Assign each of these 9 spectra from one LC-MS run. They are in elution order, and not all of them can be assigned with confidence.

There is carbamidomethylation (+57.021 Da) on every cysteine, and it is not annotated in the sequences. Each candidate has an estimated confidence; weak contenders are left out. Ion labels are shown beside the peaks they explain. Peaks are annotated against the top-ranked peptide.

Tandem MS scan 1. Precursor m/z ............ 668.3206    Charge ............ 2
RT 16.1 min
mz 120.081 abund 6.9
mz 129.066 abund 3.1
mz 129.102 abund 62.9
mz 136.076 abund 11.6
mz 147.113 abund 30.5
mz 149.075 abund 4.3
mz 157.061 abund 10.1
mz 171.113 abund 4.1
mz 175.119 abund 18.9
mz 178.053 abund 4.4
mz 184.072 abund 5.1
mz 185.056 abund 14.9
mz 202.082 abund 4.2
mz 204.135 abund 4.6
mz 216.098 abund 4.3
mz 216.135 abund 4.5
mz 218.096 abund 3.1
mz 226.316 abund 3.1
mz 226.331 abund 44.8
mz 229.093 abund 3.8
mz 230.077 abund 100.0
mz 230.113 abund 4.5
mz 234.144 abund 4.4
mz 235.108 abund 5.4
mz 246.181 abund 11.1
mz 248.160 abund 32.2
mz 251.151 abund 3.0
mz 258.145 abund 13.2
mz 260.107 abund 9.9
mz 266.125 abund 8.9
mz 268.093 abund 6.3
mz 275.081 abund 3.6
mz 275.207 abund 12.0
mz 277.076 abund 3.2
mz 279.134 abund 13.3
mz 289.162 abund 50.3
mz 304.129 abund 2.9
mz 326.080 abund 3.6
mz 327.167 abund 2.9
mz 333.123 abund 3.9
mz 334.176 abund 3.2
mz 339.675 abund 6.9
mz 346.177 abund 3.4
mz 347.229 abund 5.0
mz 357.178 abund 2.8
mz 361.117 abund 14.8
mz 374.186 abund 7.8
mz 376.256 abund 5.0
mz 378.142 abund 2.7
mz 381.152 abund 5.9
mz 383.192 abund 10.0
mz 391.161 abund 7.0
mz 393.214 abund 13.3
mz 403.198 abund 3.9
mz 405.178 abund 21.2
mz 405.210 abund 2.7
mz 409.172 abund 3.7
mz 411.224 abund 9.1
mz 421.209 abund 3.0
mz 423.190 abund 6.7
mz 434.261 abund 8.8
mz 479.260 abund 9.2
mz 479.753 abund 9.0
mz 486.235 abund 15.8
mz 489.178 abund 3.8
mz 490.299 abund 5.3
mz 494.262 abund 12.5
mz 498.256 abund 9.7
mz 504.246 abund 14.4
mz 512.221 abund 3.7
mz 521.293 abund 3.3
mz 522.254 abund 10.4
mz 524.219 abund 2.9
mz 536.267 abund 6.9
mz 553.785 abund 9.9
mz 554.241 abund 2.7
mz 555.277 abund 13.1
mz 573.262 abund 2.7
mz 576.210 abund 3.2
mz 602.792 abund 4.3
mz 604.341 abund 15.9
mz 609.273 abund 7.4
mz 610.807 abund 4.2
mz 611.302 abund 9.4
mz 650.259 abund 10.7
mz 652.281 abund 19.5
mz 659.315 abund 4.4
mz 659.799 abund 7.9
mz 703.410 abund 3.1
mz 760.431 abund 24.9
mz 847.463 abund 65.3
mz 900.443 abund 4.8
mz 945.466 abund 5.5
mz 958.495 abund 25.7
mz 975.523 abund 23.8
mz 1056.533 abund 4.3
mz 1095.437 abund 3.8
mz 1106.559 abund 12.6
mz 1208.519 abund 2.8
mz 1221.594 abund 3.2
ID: unassigned
Measured neutral mass: 1334.627 Da

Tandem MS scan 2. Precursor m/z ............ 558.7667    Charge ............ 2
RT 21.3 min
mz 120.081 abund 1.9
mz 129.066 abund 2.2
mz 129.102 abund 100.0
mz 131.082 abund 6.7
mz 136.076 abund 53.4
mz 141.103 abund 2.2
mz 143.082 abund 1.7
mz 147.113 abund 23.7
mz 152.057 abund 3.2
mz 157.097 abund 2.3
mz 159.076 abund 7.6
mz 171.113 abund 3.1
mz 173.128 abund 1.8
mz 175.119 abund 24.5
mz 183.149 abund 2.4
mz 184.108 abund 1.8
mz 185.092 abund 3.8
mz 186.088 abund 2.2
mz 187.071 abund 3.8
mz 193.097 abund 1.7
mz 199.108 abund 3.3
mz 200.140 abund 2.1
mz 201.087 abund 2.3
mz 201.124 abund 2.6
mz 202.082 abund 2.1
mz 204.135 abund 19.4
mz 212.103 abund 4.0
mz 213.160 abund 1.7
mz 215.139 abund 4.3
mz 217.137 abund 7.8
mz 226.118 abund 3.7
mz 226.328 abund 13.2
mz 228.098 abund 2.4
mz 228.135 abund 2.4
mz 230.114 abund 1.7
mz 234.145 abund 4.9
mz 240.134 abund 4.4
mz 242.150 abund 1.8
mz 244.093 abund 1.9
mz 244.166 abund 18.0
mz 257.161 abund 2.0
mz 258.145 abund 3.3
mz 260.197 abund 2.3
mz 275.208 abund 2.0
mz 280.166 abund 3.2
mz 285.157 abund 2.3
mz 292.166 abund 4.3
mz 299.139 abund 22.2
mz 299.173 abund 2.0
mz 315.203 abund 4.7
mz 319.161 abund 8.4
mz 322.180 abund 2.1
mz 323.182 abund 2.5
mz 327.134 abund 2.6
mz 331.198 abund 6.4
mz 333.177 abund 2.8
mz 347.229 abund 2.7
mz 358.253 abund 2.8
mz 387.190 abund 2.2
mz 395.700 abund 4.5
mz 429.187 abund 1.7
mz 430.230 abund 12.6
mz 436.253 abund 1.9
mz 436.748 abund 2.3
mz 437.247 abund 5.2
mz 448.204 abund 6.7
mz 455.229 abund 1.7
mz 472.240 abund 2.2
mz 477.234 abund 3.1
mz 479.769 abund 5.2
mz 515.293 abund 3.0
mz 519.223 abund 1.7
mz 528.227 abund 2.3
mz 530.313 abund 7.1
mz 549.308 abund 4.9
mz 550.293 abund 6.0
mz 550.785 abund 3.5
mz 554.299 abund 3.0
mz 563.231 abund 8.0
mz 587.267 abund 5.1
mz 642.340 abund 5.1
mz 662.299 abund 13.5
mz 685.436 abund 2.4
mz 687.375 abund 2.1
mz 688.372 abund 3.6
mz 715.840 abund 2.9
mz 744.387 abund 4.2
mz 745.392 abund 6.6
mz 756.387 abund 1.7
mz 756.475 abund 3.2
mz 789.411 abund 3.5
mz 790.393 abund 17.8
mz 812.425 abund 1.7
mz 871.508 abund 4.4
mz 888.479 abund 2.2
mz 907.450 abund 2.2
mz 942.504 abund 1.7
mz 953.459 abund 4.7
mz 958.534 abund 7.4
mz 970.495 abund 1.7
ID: unassigned
Measured neutral mass: 1115.519 Da

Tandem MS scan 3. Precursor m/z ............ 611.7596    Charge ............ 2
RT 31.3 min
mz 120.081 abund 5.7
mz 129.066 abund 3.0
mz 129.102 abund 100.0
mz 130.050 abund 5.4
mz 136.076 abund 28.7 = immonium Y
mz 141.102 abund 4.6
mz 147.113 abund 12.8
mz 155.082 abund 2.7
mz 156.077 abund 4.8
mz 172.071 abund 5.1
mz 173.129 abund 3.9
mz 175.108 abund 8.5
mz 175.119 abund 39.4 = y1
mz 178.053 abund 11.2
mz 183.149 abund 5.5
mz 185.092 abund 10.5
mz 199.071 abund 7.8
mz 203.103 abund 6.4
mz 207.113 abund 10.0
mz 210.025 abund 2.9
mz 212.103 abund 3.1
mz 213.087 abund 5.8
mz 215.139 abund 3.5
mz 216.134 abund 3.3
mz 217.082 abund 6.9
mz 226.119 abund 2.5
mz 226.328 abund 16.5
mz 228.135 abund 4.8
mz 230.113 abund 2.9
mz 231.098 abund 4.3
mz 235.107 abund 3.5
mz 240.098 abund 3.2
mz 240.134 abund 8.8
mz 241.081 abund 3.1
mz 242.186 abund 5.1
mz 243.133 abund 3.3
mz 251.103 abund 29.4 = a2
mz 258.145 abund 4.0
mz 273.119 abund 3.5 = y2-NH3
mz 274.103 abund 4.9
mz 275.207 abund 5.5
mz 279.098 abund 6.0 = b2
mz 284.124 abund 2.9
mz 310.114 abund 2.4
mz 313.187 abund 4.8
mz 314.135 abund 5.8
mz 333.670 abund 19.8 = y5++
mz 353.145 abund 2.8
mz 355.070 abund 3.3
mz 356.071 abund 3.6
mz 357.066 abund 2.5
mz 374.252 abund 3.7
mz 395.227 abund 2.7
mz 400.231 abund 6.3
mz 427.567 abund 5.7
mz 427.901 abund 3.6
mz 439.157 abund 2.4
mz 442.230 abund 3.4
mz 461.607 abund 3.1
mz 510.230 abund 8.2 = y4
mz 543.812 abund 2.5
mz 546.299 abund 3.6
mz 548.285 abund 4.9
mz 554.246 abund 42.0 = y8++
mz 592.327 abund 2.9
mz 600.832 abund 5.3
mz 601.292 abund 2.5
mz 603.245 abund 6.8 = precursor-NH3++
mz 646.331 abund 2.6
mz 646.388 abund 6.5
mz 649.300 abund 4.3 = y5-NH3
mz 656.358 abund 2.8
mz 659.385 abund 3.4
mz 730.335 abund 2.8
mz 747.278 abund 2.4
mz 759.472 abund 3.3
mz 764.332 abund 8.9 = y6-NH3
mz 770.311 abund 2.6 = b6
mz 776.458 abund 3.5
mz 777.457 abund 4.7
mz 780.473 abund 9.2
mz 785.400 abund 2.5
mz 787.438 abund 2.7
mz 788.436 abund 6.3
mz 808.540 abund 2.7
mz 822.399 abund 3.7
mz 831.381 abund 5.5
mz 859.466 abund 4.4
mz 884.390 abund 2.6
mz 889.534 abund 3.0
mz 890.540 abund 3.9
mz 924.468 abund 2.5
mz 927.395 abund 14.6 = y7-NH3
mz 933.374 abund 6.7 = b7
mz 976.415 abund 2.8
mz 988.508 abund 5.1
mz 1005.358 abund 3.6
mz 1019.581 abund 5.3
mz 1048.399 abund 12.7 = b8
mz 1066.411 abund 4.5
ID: DYYDRGYDR
Estimated probability: 95%
Alternatives: none
Precursor error: -0.3 ppm; Protein match: Transformer-2 protein homolog beta (Tra2b, P62997); Measured neutral mass: 1221.505 Da; Residues whose order the peaks leave open: Y3-D4

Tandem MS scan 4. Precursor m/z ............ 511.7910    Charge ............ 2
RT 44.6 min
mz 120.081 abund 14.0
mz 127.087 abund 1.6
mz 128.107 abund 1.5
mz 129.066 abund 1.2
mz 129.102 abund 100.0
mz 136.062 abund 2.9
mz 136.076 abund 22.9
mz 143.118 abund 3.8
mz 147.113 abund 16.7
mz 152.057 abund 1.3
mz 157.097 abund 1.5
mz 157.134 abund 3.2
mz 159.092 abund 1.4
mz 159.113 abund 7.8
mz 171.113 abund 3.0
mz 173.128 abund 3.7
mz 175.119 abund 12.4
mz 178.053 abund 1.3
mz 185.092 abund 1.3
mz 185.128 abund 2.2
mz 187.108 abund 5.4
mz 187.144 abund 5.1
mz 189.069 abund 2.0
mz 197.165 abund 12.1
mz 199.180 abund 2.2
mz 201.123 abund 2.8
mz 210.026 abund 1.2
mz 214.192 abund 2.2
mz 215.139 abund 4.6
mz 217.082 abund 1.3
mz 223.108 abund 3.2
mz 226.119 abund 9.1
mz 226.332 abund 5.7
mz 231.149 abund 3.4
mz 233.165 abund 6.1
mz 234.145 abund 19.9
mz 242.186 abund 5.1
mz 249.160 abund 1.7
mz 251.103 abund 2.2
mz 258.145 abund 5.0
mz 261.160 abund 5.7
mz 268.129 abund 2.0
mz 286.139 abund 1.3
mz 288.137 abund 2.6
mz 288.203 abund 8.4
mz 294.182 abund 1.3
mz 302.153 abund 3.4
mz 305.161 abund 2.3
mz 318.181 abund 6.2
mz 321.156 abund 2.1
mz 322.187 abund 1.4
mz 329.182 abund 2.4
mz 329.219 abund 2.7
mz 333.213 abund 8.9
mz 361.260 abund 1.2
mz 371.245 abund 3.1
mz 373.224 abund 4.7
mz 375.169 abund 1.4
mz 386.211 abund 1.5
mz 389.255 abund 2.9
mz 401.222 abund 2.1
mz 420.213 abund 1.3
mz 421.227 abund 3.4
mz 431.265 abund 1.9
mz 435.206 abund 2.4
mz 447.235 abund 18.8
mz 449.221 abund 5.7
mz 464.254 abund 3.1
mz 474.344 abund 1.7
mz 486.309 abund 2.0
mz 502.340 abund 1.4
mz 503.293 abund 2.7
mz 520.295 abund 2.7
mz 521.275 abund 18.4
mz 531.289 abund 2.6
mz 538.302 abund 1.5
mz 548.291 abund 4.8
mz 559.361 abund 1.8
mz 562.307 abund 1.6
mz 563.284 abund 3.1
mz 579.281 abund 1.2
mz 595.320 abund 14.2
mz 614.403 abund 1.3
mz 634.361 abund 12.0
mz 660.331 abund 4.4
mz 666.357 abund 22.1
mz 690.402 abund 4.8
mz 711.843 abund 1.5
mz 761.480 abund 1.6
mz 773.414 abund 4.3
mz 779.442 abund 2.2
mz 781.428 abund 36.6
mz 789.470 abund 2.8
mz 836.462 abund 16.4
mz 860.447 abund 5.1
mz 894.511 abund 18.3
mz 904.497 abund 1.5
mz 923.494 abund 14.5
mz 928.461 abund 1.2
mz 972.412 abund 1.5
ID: no confident match
Measured neutral mass: 1021.567 Da
Some peaks fit a peptide that may have been co-isolated: KLFIGMVSK (2+, m/z 511.81): y1 147.113, y2 234.145, b2 242.186, y3 333.213, b3 389.255, y4 464.254, b4 502.340, y5 521.275, b5 559.361, y6 634.361, b6 690.402, y7 781.428, b7 789.470, y8 894.511

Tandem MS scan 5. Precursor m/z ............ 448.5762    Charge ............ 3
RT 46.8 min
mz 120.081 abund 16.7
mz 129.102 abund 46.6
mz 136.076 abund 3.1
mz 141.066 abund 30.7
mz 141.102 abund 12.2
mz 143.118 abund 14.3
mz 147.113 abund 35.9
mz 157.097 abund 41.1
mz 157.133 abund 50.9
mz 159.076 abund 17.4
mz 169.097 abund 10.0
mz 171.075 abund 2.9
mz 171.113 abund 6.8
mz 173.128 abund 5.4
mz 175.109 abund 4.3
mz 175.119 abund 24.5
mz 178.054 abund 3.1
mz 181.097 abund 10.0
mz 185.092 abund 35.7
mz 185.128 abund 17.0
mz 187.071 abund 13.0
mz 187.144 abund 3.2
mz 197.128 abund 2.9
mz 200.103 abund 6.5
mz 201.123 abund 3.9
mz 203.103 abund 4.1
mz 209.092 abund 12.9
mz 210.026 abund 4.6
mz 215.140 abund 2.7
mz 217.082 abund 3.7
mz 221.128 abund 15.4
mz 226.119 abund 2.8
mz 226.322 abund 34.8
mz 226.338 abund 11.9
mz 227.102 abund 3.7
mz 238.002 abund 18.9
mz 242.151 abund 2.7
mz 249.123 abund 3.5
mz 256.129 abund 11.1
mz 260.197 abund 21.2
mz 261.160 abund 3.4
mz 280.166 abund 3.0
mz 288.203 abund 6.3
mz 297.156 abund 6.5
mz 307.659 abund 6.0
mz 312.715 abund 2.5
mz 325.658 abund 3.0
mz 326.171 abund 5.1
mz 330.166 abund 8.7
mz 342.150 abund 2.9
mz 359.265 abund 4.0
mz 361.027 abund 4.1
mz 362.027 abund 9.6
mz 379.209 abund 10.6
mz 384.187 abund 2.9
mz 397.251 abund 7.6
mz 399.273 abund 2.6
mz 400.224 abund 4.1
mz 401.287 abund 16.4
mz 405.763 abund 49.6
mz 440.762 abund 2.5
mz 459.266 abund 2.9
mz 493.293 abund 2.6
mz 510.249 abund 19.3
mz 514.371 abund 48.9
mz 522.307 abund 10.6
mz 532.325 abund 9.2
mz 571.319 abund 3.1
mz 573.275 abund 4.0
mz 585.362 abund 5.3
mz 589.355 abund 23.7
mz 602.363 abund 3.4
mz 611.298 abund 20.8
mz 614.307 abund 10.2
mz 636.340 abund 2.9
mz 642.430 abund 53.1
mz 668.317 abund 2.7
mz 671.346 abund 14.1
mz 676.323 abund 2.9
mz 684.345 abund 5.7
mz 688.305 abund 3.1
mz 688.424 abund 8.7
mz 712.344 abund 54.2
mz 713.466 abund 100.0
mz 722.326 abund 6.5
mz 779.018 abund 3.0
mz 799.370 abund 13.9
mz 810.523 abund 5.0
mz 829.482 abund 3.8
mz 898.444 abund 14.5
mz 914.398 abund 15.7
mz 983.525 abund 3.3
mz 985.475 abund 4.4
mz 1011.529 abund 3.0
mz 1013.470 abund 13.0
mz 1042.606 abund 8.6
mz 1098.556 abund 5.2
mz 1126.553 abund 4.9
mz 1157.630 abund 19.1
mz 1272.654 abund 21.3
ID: unidentified
Measured neutral mass: 1342.707 Da
Some peaks fit a peptide that may have been co-isolated: SPAQILLR (2+, m/z 449.28): y1 175.119, b2 185.092, b3 256.129, y2 288.203, b4 384.187, y3 401.287, y4 514.371, y5 642.430, y6 713.466, y7 810.523

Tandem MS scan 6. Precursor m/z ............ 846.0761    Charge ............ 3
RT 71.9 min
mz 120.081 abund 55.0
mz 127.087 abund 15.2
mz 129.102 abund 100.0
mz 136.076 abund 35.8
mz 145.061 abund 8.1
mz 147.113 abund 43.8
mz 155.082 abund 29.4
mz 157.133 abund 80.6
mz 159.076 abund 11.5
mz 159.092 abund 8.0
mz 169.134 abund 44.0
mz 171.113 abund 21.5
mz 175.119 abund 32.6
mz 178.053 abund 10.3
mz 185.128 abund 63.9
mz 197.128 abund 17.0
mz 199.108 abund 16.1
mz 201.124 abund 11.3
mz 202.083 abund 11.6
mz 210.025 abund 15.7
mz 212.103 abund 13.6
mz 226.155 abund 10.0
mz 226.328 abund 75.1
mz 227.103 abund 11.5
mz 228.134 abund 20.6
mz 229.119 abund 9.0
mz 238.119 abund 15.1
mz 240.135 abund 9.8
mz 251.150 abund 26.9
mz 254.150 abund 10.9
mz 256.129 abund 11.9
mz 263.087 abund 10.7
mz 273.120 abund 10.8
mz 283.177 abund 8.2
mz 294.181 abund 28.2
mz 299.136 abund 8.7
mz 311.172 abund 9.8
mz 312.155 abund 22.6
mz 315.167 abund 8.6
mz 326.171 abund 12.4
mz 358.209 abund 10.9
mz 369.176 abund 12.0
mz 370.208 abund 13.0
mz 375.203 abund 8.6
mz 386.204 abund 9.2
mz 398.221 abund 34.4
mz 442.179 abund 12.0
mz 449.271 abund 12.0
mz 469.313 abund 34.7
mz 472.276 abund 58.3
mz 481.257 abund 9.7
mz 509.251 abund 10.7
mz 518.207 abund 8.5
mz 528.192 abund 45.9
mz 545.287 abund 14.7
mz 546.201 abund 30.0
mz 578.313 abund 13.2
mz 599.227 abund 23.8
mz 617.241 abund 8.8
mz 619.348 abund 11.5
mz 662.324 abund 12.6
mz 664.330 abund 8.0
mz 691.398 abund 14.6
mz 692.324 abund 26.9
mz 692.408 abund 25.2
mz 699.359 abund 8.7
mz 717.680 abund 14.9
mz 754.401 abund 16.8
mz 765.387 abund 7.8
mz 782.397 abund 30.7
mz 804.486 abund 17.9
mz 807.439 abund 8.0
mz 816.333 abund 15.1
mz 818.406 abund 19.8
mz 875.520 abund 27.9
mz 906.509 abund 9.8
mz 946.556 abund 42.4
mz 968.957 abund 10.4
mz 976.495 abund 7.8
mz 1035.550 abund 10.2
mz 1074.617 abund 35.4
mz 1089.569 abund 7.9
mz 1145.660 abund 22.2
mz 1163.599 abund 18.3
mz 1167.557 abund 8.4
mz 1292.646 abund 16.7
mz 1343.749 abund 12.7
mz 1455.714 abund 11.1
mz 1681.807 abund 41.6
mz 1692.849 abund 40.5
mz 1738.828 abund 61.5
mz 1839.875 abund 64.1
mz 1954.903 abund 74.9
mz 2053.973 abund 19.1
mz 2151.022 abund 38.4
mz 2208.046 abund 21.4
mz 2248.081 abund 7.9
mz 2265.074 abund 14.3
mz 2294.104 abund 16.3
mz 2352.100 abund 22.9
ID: no reliable match
Measured neutral mass: 2535.206 Da

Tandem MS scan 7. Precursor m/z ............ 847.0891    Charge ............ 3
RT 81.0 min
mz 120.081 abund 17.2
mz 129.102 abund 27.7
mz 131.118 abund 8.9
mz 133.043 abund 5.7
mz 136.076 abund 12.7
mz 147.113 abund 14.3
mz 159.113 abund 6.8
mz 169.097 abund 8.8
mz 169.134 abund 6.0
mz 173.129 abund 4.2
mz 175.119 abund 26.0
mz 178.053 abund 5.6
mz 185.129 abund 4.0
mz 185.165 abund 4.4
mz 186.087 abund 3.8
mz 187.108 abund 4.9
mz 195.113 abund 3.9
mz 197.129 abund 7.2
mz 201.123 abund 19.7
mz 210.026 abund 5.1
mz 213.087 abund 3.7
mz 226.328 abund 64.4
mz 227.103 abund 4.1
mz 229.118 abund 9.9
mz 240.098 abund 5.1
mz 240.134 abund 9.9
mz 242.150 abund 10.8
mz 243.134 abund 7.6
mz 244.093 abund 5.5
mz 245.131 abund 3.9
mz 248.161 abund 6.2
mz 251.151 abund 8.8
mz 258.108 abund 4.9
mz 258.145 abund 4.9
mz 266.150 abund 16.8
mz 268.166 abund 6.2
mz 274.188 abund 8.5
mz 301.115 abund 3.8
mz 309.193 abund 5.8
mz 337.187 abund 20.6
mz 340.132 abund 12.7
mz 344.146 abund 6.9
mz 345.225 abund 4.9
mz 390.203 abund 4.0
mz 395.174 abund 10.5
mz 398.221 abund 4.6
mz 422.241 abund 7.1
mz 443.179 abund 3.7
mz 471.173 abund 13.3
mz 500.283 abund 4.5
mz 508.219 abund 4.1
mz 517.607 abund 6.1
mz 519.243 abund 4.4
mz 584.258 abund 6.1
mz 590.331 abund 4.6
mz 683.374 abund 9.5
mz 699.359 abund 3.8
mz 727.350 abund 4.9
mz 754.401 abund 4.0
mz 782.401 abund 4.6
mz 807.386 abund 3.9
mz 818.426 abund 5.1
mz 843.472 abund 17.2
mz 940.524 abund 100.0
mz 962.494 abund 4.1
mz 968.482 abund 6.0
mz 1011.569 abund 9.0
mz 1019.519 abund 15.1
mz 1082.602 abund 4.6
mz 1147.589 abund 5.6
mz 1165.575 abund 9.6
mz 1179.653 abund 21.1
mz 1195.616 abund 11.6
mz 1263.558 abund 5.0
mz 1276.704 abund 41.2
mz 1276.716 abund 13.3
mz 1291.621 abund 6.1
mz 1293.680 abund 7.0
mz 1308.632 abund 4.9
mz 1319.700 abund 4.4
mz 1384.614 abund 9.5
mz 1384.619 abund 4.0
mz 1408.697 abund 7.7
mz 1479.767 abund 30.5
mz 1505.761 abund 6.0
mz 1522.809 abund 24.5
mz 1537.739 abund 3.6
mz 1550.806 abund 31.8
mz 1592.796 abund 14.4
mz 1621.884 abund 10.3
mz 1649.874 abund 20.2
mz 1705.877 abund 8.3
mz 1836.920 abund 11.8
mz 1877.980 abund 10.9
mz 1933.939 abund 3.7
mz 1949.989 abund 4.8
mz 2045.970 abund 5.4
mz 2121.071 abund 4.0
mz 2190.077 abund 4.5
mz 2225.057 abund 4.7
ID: no confident match
Measured neutral mass: 2538.245 Da
Some peaks fit a peptide that may have been co-isolated: KPRPTRAEGSDVANAVLDGADCIMLSGETAKGDYPLEAVR (5+, m/z 846.83): y1 175.119, y2 274.188, y3 345.225, y8 962.494, y9 1019.519, b11 1195.616, y12 1319.700, b14 1479.767, y14 1505.761, b15 1550.806, y15 1592.796, b16 1649.874, y16 1705.877, y17 1836.920, b18 1877.980, y18 1949.989, b21 2121.071, y20 2225.057

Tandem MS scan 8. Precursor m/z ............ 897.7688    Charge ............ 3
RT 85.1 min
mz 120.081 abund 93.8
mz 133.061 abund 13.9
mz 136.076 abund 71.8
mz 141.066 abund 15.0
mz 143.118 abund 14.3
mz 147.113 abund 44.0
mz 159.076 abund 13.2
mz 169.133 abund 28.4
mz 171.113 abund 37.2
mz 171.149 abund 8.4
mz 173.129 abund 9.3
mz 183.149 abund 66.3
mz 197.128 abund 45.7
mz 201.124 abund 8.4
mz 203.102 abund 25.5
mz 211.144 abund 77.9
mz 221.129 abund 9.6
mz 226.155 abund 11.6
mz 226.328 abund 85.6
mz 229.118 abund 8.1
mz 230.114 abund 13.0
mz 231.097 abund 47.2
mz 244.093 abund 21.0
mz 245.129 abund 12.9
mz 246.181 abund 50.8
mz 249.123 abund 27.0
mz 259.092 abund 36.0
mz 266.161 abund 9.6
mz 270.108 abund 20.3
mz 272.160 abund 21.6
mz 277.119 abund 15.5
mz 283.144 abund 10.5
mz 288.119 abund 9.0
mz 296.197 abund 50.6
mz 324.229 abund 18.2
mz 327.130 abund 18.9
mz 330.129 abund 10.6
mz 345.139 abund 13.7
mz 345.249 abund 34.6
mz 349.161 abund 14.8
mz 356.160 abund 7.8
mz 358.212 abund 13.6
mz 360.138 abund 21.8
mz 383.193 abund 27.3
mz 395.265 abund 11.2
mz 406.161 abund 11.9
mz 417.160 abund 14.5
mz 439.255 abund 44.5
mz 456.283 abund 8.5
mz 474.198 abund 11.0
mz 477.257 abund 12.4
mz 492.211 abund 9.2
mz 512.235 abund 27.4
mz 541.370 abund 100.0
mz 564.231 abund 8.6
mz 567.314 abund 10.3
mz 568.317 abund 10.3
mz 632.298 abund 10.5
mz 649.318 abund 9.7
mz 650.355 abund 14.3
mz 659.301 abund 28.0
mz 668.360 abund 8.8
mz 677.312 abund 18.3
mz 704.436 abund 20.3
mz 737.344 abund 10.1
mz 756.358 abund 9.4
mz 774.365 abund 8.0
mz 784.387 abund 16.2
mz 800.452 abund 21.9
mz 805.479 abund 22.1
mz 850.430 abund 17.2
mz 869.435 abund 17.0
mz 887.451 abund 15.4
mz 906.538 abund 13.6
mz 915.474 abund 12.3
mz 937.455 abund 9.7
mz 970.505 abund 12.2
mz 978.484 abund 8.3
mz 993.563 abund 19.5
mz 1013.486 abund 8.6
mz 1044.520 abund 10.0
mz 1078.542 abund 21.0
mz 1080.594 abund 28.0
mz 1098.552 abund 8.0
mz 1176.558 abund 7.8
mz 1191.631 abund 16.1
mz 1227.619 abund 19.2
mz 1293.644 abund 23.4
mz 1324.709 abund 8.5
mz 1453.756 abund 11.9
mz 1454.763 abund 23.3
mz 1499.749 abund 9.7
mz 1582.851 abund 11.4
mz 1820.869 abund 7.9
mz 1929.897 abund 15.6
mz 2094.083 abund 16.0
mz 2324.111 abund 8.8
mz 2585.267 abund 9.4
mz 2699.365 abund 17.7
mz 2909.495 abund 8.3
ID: none found
Measured neutral mass: 2690.285 Da
Some peaks fit a peptide that may have been co-isolated: LGTEEFPLIDQTFYPNHKEMLSSTTYPVVVK (4+, m/z 896.70): y1 147.113, b2 171.113, y2 246.181, b3 272.160, y3 345.249, y5 541.370, b6 677.312, y6 704.436, b7 774.365, y7 805.479, b8 887.451, y9 993.563, y10 1080.594, y13 1453.756

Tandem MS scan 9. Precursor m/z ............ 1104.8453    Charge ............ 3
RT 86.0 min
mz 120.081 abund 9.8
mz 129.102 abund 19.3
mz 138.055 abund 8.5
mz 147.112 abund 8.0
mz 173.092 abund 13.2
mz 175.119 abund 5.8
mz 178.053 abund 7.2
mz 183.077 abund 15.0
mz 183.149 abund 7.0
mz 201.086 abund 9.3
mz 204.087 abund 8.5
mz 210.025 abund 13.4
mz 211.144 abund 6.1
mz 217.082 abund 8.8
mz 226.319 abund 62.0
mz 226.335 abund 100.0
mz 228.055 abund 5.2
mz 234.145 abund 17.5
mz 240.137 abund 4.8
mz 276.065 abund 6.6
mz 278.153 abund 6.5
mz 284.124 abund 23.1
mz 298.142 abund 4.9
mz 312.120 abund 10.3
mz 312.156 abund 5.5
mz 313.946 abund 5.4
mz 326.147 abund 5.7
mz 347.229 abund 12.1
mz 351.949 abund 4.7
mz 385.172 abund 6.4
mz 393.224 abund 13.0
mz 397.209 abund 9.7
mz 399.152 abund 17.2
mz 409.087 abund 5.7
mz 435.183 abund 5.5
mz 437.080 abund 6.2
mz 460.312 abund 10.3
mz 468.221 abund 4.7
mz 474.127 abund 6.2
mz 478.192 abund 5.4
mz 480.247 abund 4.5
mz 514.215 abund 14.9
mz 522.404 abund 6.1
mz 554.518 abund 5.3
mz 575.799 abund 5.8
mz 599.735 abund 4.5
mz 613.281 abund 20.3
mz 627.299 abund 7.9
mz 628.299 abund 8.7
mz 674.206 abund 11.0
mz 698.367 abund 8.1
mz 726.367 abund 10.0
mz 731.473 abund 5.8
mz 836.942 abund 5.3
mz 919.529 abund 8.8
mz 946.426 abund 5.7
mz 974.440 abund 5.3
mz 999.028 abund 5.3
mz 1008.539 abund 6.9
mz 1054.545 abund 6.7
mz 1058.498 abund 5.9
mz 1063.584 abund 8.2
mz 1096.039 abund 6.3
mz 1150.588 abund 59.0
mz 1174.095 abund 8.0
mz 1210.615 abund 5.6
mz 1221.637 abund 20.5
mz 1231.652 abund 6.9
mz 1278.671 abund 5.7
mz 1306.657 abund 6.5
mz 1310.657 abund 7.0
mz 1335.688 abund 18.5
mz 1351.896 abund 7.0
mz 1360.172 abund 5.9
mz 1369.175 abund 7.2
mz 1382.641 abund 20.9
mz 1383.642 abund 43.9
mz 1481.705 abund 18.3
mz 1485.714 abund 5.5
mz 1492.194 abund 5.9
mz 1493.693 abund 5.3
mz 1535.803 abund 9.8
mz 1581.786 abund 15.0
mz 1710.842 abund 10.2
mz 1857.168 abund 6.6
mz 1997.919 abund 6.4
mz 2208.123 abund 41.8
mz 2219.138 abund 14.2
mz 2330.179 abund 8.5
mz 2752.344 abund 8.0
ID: unassigned
Measured neutral mass: 3311.514 Da

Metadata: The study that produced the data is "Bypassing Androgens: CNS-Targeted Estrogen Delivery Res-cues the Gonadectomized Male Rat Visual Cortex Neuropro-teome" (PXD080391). Biological source: Rattus norvegicus. Sample details: strain: Brown Norway; material: visual cortex. Digestion was done with trypsin. The instrument used was Orbitrap Exploris 480.